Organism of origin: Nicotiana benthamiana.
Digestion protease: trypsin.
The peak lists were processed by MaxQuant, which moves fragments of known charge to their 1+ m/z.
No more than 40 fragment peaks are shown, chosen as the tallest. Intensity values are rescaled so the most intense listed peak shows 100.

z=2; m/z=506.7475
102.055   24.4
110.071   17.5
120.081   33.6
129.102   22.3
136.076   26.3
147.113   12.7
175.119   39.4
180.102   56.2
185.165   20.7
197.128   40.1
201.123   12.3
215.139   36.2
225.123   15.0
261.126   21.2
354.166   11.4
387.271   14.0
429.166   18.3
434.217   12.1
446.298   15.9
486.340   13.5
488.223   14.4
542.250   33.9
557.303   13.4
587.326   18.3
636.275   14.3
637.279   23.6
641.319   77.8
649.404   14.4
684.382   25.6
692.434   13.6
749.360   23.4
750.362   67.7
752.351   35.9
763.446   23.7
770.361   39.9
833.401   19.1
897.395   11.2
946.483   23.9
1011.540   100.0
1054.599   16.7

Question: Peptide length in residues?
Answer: 7 residues.

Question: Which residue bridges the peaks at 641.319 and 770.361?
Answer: Here the gap is 129.042, a match for glutamate (E) with its residue mass of 129.043.

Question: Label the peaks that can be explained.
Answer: y1 +R 175.119 | y4 +RYM(+15.99) 641.319 | y5 +E 770.361 | y5-H2O 752.351 | b2-H2O 225.123 | b3-H2O 354.166 | a1 102.055 | a2 215.139 | Y immonium 136.076

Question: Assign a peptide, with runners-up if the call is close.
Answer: EIERYM(+15.99)R [0.98]

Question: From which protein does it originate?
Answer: ABC transporter A family member 1-like (LOC104235164, A0A1U7X4Y3, Nicotiana sylvestris), residues 54 to 60 (shared; other genes: 2).